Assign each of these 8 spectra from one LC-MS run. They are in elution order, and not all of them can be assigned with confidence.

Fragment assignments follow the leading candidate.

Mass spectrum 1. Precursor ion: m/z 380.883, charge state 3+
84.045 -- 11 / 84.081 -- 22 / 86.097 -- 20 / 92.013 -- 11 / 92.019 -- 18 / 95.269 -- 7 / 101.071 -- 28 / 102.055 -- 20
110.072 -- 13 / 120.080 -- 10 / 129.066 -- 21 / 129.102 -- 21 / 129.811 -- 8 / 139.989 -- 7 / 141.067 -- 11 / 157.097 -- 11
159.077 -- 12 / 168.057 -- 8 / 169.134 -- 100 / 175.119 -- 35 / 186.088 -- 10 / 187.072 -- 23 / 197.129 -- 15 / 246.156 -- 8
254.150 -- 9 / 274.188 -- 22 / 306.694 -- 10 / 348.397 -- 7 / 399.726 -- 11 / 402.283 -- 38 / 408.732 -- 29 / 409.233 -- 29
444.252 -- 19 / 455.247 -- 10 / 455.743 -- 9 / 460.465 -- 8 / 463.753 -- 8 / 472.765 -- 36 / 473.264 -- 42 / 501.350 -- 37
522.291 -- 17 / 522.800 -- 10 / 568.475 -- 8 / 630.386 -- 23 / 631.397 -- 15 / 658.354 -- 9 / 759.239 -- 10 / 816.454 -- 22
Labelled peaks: 169.134 -> a(2), 473.264 -> y(9)^2+ isotope, 402.283 -> y(3), 501.350 -> y(4), 472.765 -> y(9)^2+, 175.119 -> y(1), 409.233 -> y(7)^2+ isotope, 408.732 -> y(7)^2+, 101.071 -> int(GA-CO), 187.072 -> int(GE), 630.386 -> y(5), 274.188 -> y(2), 816.454 -> y(7), 84.081 -> imm(K-NH3), 129.066 -> int(GA), 129.102 -> int(VG-CO), 102.055 -> imm(E), 444.252 -> y(8)^2+, 522.291 -> y(10)^2+, 197.129 -> b(2), 159.077 -> int(GE-CO), 399.726 -> y(7)-H2O^2+, 157.097 -> int(VG), 84.045 -> imm(E-H2O), 306.694 -> y(5)-H2O^2+, 186.088 -> int(GAG), 254.150 -> b(3), 463.753 -> y(9)-H2O^2+
Top candidate: PVGAGEEVKVR
Confidence in the match: very high
Next best: none
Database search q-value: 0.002 | Protein's organism: Sus scrofa

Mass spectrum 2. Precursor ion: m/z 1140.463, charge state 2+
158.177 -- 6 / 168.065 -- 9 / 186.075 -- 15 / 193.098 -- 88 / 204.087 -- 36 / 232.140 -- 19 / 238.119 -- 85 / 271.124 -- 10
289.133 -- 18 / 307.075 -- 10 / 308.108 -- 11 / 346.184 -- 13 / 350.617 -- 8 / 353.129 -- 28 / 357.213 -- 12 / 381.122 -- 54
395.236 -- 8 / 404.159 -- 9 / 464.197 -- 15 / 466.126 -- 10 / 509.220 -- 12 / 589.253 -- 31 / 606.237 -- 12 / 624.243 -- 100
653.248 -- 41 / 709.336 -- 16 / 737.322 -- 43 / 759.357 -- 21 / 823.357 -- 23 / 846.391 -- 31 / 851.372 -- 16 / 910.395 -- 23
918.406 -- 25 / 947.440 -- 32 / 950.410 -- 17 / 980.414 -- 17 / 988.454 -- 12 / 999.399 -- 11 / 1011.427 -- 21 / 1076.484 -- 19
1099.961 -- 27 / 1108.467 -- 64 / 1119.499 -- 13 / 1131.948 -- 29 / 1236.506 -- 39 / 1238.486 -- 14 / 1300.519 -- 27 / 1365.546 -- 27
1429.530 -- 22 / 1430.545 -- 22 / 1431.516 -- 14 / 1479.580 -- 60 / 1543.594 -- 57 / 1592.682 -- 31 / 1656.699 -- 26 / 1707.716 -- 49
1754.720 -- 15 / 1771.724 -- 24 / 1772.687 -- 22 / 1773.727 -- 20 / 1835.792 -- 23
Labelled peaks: 624.243 -> b(4), 193.098 -> a(1), 1108.467 -> precursor-CH4SO^2+, 1543.594 -> y(13), 381.122 -> b(2), 1707.716 -> y(15)-CH4SO, 737.322 -> b(5), 653.248 -> y(5), 1236.506 -> y(11)-CH4SO, 947.440 -> y(9)-CH4SO, 589.253 -> y(5)-CH4SO, 846.391 -> y(8)-CH4SO, 1592.682 -> y(14)-CH4SO, 1131.948 -> precursor-NH3^2+, 353.129 -> a(2), 1365.546 -> y(12)-CH4SO, 1300.519 -> y(11), 1656.699 -> y(14), 918.406 -> y(16)-CH4SO^2+, 1771.724 -> y(15), 1835.792 -> y(16)-CH4SO, 823.357 -> y(7), 910.395 -> y(8), 1430.545 -> y(12) isotope, 1429.530 -> y(12), 759.357 -> y(7)-CH4SO, 1011.427 -> y(9), 232.140 -> y(2), 1076.484 -> y(10)-CH4SO, 289.133 -> int(C[Carbamidomethyl]K), 950.410 -> y(16)^2+, 980.414 -> b(7), 851.372 -> b(6), 709.336 -> a(5), 346.184 -> y(3), 606.237 -> b(4)-H2O, 357.213 -> int(KDI), 509.220 -> b(3), 404.159 -> int(C[Carbamidomethyl]KD)
Top candidate: [Carbamidomethyl]-YC[Carbamidomethyl]KDINEC[Carbamidomethyl]ETSGIC[Carbamidomethyl]M[Oxidation]NGR
Confidence in the match: high
Next best: none
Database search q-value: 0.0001

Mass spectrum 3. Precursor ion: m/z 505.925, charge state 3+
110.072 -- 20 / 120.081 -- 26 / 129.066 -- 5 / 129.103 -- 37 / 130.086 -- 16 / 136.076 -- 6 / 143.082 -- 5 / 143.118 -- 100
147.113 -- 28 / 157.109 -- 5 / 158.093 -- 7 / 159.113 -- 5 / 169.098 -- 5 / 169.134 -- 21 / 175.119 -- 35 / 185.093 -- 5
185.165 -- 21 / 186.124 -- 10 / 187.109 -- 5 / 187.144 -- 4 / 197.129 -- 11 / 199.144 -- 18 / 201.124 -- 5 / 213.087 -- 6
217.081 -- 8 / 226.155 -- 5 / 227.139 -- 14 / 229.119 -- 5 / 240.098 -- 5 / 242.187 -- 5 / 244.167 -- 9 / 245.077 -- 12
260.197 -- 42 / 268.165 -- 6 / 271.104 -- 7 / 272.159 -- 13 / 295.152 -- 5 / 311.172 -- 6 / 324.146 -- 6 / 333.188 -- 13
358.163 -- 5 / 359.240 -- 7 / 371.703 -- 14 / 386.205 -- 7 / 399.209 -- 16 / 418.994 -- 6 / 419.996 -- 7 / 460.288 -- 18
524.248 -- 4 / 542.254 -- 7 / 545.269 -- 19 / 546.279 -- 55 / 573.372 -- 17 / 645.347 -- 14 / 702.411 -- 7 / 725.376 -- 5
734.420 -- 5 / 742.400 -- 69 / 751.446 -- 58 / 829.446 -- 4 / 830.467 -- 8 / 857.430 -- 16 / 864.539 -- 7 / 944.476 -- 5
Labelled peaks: 143.118 -> a(1), 742.400 -> y(6), 546.279 -> y(4), 175.119 -> y(1), 120.081 -> imm(F), 169.134 -> int(PV-CO), 110.072 -> imm(H), 399.209 -> y(3), 857.430 -> y(7), 371.703 -> y(6)^2+, 645.347 -> y(5), 272.159 -> b(2), 197.129 -> int(PV), 244.167 -> a(2), 386.205 -> b(4), 158.093 -> y(1)-NH3, 542.254 -> b(6)-H2O, 213.087 -> int(DP), 311.172 -> b(3)-H2O, 725.376 -> y(6)-NH3, 159.113 -> int(SV-CO), 187.109 -> int(SV), 157.109 -> y(1)-H2O, 169.098 -> int(SV-H2O), 295.152 -> y(2)-NH3, 185.093 -> int(DP-CO)
Top candidate: [Carbamidomethyl]-LTGGSSVDPVFSHR
Confidence in the match: moderate
Next best: none

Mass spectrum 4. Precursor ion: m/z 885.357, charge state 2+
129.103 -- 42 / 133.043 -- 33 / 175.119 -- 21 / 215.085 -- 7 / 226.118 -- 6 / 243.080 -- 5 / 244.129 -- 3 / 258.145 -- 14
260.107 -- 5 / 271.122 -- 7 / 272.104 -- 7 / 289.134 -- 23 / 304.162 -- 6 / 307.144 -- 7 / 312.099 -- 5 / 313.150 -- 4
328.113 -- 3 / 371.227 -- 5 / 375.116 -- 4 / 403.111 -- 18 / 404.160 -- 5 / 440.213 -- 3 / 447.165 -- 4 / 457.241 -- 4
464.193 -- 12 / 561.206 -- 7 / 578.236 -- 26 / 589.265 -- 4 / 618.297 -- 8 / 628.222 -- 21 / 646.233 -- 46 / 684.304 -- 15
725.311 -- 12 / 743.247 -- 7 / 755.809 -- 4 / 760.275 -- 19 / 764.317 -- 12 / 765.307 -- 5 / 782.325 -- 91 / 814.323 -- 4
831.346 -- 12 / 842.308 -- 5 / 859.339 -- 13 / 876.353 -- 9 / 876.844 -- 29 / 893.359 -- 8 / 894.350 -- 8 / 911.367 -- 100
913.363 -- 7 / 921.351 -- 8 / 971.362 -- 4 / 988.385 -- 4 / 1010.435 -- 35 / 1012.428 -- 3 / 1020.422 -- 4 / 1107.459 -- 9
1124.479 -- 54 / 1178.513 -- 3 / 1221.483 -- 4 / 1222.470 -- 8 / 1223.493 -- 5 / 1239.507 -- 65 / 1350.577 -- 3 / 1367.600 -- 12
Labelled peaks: none
Top candidate: unassigned

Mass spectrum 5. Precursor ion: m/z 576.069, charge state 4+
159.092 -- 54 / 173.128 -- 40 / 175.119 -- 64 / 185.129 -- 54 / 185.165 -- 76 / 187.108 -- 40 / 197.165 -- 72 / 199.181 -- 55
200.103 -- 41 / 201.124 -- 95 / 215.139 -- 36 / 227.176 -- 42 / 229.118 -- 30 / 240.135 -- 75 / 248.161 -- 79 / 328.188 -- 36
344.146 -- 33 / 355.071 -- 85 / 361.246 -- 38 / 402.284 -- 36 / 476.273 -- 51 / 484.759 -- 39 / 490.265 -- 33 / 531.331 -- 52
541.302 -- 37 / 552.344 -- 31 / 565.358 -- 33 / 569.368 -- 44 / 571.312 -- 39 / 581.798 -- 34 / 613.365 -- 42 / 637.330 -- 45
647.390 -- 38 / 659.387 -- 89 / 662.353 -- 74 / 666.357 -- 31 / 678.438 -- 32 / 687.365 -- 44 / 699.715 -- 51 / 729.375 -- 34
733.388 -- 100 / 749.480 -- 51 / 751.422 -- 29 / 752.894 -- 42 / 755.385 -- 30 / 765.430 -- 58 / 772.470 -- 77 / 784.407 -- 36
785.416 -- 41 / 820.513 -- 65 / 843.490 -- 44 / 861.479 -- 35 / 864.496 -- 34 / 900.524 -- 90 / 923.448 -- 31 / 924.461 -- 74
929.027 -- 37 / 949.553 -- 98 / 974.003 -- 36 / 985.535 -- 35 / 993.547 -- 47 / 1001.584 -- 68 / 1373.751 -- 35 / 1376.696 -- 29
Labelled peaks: 900.524 -> y(8), 659.387 -> y(5), 772.470 -> y(6), 1001.584 -> y(9), 185.129 -> b(2), 531.331 -> y(4), 993.547 -> y(18)^2+, 843.490 -> y(7), 571.312 -> precursor-NH3^4+, 929.027 -> y(17)^2+, 402.284 -> y(3), 755.385 -> b(15)-H2O^2+
Top candidate: IAQ[Deamidated]EATALKEELTGALQEVRK isolated at M+2
Confidence in the match: high
Next best: IAQEATALKEELTGALQEVRK isolated at M+3, very low

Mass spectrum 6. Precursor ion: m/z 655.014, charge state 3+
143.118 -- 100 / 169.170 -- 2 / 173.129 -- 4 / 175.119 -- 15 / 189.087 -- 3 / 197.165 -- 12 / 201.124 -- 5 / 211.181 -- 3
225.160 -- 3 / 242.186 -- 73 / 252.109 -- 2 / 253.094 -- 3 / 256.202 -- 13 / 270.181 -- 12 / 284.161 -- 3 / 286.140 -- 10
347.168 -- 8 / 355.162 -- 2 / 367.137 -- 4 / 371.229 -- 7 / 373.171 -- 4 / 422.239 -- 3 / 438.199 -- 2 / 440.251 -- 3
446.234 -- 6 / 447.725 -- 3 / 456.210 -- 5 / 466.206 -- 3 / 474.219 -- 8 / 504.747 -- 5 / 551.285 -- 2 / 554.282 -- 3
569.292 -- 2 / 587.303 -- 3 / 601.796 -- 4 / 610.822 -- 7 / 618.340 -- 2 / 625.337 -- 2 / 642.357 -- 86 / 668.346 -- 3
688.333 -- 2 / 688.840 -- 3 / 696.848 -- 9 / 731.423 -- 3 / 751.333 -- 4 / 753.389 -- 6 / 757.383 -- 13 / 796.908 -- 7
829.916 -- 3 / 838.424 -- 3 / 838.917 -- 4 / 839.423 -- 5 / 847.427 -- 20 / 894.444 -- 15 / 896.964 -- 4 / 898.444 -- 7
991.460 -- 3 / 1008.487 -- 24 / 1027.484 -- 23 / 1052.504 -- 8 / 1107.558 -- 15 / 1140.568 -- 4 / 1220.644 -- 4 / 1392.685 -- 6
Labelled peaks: 143.118 -> a(1), 642.357 -> y(6), 242.186 -> a(2), 1008.487 -> y(9), 847.427 -> y(16)^2+, 894.444 -> y(8), 1107.558 -> y(10), 175.119 -> y(1), 757.383 -> y(7), 270.181 -> b(2), 286.140 -> int(IGD), 696.848 -> y(13)^2+, 347.168 -> y(3), 796.908 -> y(15)^2+, 371.229 -> b(3), 610.822 -> y(11)^2+, 446.234 -> y(4), 1392.685 -> y(13), 753.389 -> y(14)^2+, 201.124 -> int(VT), 839.423 -> y(16)-NH3^2+ isotope, 504.747 -> y(9)^2+, 173.129 -> int(VT-CO), 1220.644 -> y(11), 838.917 -> y(16)-NH3^2+, 373.171 -> int(SIGD), 896.964 -> y(17)^2+, 367.137 -> int(NHD), 440.251 -> b(4)-H2O, 447.725 -> y(8)^2+, 253.094 -> int(HD), 991.460 -> y(9)-NH3, 688.840 -> y(13)-NH3^2+ isotope, 189.087 -> int(TS), 554.282 -> y(10)^2+, 466.206 -> int(VNHD), 838.424 -> y(16)-H2O^2+, 688.333 -> y(13)-NH3^2+, 252.109 -> int(NH), 625.337 -> y(6)-NH3
Top candidate: [Carbamidomethyl]-LVTSIGDIVNHDPVVGDR
Confidence in the match: high
Next best: none
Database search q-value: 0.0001

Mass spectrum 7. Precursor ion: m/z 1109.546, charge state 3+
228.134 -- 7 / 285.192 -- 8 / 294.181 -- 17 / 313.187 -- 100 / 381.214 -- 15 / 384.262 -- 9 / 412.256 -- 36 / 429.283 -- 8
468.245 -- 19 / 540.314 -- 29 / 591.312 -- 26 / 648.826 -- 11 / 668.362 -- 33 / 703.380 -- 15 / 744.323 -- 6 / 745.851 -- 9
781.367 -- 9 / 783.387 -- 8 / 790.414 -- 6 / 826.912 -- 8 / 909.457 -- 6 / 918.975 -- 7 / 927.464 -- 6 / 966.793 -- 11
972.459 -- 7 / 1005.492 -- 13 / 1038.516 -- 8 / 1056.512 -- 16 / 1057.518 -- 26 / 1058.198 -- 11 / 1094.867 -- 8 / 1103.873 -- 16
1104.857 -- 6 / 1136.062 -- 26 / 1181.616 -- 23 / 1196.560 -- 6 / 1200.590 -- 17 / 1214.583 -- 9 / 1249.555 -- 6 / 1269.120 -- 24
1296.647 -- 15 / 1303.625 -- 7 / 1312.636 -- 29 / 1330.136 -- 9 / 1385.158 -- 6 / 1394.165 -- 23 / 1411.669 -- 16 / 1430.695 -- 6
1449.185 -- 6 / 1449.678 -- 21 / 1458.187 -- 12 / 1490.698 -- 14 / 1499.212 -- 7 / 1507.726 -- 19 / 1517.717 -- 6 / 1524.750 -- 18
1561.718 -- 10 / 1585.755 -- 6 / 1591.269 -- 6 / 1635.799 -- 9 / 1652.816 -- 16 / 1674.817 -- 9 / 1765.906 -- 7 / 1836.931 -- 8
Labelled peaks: 313.187 -> b(3), 412.256 -> b(4), 668.362 -> y(6), 540.314 -> b(5), 1312.636 -> y(23)^2+, 1136.062 -> y(20)^2+, 591.312 -> y(10)^2+, 1057.518 -> y(28)^3+, 1269.120 -> y(22)^2+, 1394.165 -> y(24)^2+, 1181.616 -> y(10), 1449.678 -> y(25)-NH3^2+, 1507.726 -> y(26)^2+, 468.245 -> y(4), 1524.750 -> y(13), 294.181 -> y(2), 1200.590 -> y(21)^2+, 1056.512 -> b(9), 1411.669 -> y(12), 1103.873 -> precursor-NH3^3+, 1652.816 -> y(14), 381.214 -> y(3), 1296.647 -> y(11), 703.380 -> b(6), 1490.698 -> b(13), 1005.492 -> y(26)^3+, 1458.187 -> y(25)^2+, 648.826 -> y(11)^2+, 1561.718 -> b(14), 1635.799 -> y(14)-NH3, 745.851 -> b(13)^2+, 1214.583 -> b(11), 781.367 -> b(14)^2+, 1330.136 -> b(23)^2+, 384.262 -> a(4), 1674.817 -> b(15), 1836.931 -> y(16), 826.912 -> y(14)^2+, 1038.516 -> y(27)^3+, 285.192 -> a(3), 783.387 -> y(7), 1499.212 -> y(26)-NH3^2+, 228.134 -> int(VQ), 918.975 -> y(16)^2+, 1303.625 -> y(23)-H2O^2+, 1765.906 -> y(15), 1385.158 -> y(24)-H2O^2+, 909.457 -> b(8)-H2O, 1196.560 -> b(11)-H2O, 1449.185 -> y(25)-H2O^2+, 927.464 -> b(8), 1585.755 -> y(28)^2+, 790.414 -> b(7)
Top candidate: [Carbamidomethyl]-VGVVQYSHEGTFEAIQLDDERIDSLSSFK
Confidence in the match: moderate
Next best: none

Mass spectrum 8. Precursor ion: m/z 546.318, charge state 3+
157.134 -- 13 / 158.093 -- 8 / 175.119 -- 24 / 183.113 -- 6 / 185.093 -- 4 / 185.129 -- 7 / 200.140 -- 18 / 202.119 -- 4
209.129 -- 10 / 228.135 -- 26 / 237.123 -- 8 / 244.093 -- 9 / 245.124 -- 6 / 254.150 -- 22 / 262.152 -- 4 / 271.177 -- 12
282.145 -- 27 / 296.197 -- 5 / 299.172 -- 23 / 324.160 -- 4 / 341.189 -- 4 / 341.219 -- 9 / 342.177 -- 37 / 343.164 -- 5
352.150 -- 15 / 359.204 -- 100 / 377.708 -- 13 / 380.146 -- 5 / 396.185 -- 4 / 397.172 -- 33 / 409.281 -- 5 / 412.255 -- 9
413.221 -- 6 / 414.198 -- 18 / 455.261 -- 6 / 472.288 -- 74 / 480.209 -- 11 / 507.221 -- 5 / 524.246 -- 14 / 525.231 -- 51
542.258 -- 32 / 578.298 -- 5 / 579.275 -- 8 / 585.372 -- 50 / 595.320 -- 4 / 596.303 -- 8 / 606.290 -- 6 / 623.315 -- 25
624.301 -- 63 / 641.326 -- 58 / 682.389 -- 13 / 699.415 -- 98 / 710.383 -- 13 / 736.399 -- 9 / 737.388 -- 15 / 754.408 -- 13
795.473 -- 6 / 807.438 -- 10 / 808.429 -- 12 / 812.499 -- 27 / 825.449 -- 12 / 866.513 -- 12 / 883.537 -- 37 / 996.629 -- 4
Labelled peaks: 359.204 -> y(3), 699.415 -> y(6), 472.288 -> y(4), 624.301 -> b(5)-NH3, 641.326 -> b(5), 525.231 -> b(4)-NH3, 585.372 -> y(5), 342.177 -> y(3)-NH3, 883.537 -> y(8), 397.172 -> b(3)-NH3, 542.258 -> b(4), 812.499 -> y(7), 282.145 -> b(2)-NH3, 228.135 -> y(4)-NH3^2+, 623.315 -> b(5)-H2O, 175.119 -> y(1), 299.172 -> b(2), 414.198 -> b(3), 737.388 -> b(6)-NH3, 524.246 -> b(4)-H2O, 754.408 -> b(6), 157.134 -> int(IA-CO), 682.389 -> y(6)-NH3, 271.177 -> a(2), 866.513 -> y(8)-NH3, 825.449 -> b(7), 807.438 -> b(7)-H2O, 244.093 -> int(DQ), 341.219 -> int(QVI), 736.399 -> b(6)-H2O, 412.255 -> int(QVIA), 158.093 -> a(1), 185.129 -> int(IA), 455.261 -> y(4)-NH3, 795.473 -> y(7)-NH3, 245.124 -> y(2)-NH3, 343.164 -> int(DQV), 262.152 -> y(2), 185.093 -> int(PS), 996.629 -> y(9), 396.185 -> b(3)-H2O
Top candidate: [Carbamidomethyl]-QLDQVIAINLLPSR
Confidence in the match: low
Next best: none

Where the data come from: The specimen is from Sus scrofa domesticus. Porcine hearts decellularized and processed to ECM hydrogel; bottom-up proteomics digestion; LC-MS/MS on Q Exactive HF. Sample details: material: decellularized heart extracellular matrix hydrogel. Proteins were subjected to digestion with trypsin. Peptides were fragmented with HCD and the spectra were recorded on Q Exactive HF.